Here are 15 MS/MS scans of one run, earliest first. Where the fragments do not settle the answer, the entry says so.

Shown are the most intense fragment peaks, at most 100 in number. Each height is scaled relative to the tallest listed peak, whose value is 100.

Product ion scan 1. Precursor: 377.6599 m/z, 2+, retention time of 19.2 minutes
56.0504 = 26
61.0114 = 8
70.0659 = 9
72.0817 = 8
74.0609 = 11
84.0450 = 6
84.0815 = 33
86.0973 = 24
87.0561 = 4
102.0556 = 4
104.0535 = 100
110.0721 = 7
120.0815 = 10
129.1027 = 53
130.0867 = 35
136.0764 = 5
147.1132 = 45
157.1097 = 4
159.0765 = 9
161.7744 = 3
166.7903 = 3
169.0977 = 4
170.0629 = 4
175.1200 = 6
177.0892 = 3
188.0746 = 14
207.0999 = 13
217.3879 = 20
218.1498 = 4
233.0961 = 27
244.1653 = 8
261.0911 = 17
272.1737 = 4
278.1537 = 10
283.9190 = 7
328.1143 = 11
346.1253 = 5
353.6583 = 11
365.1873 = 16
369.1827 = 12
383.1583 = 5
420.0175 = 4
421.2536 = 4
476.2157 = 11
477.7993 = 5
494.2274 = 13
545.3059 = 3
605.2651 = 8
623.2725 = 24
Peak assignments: 72.08 [imm. V], 84.05 [imm. E-H2O], 102.06 [imm. E], 104.05 [imm. M], 159.08 [y2-H2O], 177.09 [y2], 233.10 [a2], 261.09 [b2], 476.22 [y5-H2O], 494.23 [y5], 605.27 [y6-H2O], 623.27 [y6]
Likeliest peptide: MESMVSA
Posterior probability: 40%

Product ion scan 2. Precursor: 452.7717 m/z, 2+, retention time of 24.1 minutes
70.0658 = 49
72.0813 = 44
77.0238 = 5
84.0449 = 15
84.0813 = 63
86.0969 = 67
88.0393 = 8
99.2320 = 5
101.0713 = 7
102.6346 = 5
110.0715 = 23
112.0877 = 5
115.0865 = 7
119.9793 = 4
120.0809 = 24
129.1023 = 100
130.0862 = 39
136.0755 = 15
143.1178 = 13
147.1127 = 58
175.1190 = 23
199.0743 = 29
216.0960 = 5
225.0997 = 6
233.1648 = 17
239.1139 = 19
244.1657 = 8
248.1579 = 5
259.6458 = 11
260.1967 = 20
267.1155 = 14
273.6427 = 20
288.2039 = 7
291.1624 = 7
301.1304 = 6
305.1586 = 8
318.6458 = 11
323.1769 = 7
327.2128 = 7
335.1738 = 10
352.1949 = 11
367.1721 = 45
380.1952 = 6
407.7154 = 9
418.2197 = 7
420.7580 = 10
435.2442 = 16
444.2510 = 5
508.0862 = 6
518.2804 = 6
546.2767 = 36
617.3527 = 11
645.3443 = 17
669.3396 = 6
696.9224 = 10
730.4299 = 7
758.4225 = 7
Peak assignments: nothing assigned
Likeliest peptide: no peptide assigned

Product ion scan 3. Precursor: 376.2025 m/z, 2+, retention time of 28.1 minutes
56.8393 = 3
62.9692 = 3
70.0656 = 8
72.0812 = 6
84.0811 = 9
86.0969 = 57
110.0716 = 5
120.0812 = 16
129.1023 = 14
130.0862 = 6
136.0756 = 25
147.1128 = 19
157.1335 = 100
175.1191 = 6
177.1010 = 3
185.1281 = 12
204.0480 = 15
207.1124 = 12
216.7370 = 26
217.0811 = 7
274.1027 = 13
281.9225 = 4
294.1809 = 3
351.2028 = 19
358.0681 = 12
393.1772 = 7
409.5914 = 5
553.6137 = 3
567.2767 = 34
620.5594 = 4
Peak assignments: 84.08 [imm. K-NH3], 86.10 [imm. L/I], 120.08 [imm. F], 129.10 [y1-H2O], 130.09 [y1-NH3], 147.11 [y1], 157.13 [a2], 185.13 [b2], 217.08 [int(SE)], 274.10 [int(SEG)], 294.18 [y2], 351.20 [y3], 567.28 [y5]
Likeliest peptide: AISEGFK
Posterior probability: 70%

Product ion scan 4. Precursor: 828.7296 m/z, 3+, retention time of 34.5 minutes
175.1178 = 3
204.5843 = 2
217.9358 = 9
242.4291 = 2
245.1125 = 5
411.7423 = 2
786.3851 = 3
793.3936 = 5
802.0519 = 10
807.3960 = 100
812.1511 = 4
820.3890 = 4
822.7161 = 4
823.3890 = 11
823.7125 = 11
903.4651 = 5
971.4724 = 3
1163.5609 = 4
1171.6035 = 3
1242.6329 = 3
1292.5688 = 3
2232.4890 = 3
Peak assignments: nothing assigned
Likeliest peptide: none found

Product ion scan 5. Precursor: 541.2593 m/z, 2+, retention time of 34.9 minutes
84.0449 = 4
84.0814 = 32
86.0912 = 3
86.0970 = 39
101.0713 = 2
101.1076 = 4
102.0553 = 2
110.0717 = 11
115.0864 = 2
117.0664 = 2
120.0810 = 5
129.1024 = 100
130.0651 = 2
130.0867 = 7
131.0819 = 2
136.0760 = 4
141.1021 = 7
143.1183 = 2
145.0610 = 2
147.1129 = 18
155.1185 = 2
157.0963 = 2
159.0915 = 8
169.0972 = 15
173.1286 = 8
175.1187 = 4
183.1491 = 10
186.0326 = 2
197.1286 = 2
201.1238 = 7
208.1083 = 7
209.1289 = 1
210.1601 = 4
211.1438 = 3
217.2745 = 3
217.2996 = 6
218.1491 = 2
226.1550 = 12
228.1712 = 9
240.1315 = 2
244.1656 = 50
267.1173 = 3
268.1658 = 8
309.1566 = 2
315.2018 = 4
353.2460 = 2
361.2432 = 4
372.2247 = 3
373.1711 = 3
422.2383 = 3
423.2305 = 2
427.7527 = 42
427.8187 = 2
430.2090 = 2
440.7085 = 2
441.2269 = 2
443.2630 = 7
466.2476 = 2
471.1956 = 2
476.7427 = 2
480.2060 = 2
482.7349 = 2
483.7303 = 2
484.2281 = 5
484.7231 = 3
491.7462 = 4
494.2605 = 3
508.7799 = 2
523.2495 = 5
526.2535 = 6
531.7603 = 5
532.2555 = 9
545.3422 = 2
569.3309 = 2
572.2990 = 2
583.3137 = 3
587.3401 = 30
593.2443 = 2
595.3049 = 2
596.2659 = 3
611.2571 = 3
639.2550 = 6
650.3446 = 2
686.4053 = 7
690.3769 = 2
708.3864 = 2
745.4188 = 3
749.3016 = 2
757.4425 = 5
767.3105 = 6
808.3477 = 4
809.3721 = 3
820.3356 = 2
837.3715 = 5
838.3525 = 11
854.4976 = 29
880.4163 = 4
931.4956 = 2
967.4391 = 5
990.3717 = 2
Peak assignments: nothing assigned
Likeliest peptide: unassigned
Part of the spectrum fits: KVPAVPETLK (2+), giving 147.11 [y1], 228.17 [b2], 361.24 [y3], 587.34 [y5], 686.41 [y6], 757.44 [y7], 854.50 [y8]

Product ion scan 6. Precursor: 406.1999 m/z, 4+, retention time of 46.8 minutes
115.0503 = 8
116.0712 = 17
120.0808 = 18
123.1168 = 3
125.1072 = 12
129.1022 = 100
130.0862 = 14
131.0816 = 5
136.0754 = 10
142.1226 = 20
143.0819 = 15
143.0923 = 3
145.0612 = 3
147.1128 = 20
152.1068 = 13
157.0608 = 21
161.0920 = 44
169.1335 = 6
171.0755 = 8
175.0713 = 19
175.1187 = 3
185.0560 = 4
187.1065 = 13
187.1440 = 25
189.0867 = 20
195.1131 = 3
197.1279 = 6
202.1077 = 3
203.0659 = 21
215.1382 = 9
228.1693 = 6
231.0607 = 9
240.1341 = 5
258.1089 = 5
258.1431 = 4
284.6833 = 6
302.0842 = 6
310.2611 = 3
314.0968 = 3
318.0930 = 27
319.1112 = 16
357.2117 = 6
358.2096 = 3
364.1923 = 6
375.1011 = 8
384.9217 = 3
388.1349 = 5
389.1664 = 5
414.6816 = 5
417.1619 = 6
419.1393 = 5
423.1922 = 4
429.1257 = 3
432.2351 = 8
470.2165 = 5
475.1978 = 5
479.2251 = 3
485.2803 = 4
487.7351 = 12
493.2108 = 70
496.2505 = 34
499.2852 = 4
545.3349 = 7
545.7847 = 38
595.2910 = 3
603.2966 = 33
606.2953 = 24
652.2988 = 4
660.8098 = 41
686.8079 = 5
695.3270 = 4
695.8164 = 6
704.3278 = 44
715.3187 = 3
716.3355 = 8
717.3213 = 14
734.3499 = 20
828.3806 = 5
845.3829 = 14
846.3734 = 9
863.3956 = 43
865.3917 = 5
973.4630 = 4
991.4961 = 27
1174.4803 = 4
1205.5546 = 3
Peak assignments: nothing assigned
Likeliest peptide: no confident match

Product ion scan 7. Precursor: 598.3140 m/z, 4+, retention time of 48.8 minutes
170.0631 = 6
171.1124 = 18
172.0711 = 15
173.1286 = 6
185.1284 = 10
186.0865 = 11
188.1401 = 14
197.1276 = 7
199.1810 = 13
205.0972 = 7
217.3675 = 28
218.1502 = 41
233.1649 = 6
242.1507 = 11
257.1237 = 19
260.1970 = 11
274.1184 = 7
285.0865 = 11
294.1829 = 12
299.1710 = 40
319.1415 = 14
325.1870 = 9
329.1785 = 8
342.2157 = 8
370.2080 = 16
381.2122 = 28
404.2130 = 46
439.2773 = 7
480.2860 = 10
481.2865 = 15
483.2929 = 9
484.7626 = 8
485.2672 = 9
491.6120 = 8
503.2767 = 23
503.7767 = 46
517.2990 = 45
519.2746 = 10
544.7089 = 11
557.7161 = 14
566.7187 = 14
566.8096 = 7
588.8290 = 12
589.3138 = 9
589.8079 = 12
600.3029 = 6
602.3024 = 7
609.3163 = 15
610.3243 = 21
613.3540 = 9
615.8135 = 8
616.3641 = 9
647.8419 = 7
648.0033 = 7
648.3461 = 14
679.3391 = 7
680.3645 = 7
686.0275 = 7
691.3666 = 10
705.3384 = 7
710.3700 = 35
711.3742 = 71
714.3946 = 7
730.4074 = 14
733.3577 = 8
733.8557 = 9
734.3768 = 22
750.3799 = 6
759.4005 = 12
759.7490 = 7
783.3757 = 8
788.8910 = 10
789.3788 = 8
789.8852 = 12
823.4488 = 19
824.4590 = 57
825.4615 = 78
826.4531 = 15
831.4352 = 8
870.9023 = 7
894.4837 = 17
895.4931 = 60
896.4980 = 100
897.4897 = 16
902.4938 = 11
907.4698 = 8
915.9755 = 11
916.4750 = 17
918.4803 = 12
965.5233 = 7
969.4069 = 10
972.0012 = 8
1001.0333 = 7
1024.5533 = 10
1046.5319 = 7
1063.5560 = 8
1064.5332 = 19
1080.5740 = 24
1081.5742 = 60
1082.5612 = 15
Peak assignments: nothing assigned
Likeliest peptide: unknown
Part of the spectrum fits: LGQALTEVYAK (2+), giving 171.11 [b2], 218.15 [y2], 299.17 [b3], 370.21 [b4], 381.21 [y3], 483.29 [b5], 710.37 [y6]

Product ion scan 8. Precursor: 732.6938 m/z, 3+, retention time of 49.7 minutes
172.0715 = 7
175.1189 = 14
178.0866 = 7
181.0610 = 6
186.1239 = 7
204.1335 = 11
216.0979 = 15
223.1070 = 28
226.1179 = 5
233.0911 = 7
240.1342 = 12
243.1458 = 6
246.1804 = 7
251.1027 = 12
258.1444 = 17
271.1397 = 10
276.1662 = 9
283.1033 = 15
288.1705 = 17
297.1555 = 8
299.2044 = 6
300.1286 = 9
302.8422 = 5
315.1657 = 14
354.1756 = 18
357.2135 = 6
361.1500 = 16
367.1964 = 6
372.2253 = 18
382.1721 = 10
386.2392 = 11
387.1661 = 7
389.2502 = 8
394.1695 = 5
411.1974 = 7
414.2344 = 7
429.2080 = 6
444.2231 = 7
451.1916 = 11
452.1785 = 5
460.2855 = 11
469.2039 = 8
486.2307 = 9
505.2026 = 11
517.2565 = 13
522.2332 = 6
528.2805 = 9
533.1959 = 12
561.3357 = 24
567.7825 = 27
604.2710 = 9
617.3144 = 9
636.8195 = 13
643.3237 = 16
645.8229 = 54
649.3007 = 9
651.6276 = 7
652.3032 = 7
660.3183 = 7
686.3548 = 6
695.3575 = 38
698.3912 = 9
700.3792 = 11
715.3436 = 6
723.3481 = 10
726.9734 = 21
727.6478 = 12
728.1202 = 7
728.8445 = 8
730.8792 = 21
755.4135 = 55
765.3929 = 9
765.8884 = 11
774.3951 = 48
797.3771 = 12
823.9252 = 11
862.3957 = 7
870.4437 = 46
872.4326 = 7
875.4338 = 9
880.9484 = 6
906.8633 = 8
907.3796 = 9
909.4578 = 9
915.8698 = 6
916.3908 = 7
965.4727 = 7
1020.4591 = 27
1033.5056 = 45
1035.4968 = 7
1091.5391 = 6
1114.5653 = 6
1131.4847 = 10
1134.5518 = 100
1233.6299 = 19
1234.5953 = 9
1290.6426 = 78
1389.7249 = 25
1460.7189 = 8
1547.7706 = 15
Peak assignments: nothing assigned
Likeliest peptide: unknown

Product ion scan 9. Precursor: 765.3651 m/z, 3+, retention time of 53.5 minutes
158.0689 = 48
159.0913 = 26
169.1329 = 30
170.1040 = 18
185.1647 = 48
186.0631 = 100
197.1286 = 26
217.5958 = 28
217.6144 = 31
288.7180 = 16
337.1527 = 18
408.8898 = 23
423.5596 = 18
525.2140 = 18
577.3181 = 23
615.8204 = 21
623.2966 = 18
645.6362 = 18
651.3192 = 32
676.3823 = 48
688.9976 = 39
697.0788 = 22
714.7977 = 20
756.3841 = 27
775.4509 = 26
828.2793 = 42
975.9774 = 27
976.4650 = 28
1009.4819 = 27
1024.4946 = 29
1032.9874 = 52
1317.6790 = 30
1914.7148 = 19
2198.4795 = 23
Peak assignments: nothing assigned
Likeliest peptide: no confident match

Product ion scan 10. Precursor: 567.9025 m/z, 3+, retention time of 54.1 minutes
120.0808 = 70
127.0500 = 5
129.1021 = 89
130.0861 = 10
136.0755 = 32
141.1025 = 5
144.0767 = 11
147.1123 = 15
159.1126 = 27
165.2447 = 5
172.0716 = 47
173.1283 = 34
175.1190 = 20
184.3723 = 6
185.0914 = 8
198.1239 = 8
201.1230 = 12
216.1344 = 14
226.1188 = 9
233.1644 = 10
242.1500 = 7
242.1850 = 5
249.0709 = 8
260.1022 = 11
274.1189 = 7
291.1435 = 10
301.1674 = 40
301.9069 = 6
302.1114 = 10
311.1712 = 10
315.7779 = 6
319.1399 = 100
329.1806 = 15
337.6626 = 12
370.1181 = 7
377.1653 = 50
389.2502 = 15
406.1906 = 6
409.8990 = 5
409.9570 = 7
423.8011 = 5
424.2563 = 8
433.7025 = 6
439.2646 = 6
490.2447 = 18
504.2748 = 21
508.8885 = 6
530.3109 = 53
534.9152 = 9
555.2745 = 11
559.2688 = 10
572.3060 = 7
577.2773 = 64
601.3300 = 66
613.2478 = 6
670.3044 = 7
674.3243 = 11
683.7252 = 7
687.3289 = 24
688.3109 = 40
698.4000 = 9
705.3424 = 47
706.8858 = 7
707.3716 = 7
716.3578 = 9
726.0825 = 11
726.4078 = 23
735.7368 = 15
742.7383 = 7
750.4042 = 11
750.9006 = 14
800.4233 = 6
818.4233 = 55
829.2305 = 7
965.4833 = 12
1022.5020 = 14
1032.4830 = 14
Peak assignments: nothing assigned
Likeliest peptide: no reliable match

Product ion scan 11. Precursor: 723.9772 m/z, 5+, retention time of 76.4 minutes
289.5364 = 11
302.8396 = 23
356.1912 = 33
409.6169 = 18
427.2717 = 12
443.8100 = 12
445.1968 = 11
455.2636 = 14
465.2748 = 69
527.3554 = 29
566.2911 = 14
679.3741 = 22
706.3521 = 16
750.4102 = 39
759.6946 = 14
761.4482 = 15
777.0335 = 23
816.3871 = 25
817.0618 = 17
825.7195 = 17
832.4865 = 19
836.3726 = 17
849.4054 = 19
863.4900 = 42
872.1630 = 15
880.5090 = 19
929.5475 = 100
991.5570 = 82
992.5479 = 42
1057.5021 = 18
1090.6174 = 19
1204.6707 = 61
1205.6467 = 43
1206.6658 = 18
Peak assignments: nothing assigned
Likeliest peptide: unidentified
Part of the spectrum fits: LQNVQIALDYLR (2+), giving 356.19 [b3], 455.26 [b4], 566.29 [y4], 679.37 [y5], 750.41 [y6], 991.56 [y8], 1204.67 [y10]

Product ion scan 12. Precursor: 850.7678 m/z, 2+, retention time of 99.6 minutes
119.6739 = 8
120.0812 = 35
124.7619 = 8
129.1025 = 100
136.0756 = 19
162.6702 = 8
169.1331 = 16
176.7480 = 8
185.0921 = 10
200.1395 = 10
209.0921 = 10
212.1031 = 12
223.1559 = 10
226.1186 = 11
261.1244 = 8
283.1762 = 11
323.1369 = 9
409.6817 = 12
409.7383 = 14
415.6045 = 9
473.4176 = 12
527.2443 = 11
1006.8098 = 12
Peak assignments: nothing assigned
Likeliest peptide: none found

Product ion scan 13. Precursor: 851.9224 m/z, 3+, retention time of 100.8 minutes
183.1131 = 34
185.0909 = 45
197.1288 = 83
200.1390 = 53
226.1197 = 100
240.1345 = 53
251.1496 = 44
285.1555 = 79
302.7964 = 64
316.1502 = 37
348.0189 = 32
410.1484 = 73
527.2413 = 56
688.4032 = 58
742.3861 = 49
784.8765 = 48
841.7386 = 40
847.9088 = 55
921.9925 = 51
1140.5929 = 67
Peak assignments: nothing assigned
Likeliest peptide: no reliable match

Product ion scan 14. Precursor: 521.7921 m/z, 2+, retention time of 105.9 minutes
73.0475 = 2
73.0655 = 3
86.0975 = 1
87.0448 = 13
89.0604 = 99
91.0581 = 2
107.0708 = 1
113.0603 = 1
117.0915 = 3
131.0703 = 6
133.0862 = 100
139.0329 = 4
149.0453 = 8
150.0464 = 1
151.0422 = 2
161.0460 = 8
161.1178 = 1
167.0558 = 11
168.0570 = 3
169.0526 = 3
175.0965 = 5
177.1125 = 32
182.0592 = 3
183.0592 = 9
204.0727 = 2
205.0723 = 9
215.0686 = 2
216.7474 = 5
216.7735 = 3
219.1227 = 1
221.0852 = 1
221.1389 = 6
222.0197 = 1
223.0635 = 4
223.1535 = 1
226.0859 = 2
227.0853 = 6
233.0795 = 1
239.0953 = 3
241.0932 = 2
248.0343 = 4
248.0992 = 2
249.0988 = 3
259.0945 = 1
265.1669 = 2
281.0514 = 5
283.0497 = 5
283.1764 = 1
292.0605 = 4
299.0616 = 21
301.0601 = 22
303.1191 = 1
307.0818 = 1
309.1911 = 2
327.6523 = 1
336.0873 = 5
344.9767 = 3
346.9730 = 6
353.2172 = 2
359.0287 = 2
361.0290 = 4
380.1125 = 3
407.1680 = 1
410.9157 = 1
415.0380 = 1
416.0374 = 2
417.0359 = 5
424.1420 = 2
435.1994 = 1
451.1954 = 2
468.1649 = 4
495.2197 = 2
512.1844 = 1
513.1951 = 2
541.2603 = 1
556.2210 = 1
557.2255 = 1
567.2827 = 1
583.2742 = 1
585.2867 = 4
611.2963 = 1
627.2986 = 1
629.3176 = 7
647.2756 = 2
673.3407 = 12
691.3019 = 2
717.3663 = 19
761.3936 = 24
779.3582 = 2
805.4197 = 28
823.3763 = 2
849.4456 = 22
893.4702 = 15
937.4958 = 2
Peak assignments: nothing assigned
Likeliest peptide: unknown

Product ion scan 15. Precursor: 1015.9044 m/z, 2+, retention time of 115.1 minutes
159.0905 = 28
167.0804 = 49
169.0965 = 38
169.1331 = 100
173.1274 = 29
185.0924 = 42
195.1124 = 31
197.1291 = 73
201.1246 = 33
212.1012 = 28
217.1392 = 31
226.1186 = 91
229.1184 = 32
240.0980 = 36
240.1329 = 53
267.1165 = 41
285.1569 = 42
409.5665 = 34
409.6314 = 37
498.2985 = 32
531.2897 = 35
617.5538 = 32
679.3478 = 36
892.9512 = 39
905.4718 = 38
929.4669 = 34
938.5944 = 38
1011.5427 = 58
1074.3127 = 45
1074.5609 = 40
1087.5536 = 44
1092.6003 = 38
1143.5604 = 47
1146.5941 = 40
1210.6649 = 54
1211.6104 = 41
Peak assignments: nothing assigned
Likeliest peptide: unidentified

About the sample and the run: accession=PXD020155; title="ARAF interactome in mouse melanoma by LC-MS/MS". Organism(s): Mus musculus. Protease: trypsin. Recorded with HCD fragmentation (instrument: Q Exactive HF-X).